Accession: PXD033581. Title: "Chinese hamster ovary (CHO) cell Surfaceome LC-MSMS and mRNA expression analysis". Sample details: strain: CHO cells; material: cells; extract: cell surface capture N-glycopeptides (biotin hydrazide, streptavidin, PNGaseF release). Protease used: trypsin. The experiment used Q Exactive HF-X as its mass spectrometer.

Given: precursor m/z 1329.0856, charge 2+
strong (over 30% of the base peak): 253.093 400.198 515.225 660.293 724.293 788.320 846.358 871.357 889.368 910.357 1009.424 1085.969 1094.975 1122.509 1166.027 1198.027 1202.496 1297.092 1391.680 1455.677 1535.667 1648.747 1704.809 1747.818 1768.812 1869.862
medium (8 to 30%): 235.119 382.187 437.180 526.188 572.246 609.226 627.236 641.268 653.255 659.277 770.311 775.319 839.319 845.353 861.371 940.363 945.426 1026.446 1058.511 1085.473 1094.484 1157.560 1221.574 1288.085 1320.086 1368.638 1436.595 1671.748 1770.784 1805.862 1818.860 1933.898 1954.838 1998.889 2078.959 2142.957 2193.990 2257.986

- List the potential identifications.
  1) YVHDGSETPTDSFVLVAN[+0.9840]ASEM[+15.9949]DR [99%]

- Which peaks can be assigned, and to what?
  - 253.09: internal HD
- 382.19: b3-H2O
- 400.20: b3
- 437.18: y3
- 515.23: b4
- 572.25: b5
- 641.27: b6-H2O
- 653.26: y5
- 659.28: b6
- 660.29: y6-CH4SO
- 724.29: y6
- 770.31: b7-H2O
- 775.32: y7-CH4SO
- 788.32: b7
- 839.32: y7
- 846.36: y8-CH4SO
- 861.37: a8
- 871.36: b8-H2O
- 889.37: b8
- 910.36: y8
- 945.43: y9-CH4SO
- 1009.42: y9
- 1058.51: y10-CH4SO
- 1122.51: y10
- 1166.03: y22-CH4SO++
- 1198.03: y22++
- 1202.50: b11
- 1221.57: y11
- 1297.09: precursor-CH4SO++
- 1320.09: precursor-H2O++
- 1368.64: y12
- 1391.68: y13-CH4SO
- 1436.60: b13
- 1455.68: y13
- 1535.67: b14
- 1648.75: b15
- 1671.75: y15
- 1704.81: y16-CH4SO
- 1747.82: b16
- 1768.81: y16
- 1805.86: y17-CH4SO
- 1818.86: b17
- 1869.86: y17
- 1998.89: y18
- 2078.96: y20-CH4SO
- 2142.96: y20
- 2193.99: y21-CH4SO
- 2257.99: y21

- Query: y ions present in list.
  y3, y5, y6, y7, y8, y9, y10, y11, y12, y13, y15, y16, y17, y18, y20, y21 and y22.

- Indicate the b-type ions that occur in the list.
  b3, b4, b5, b6, b7, b8, b11, b13, b14, b15, b16 and b17.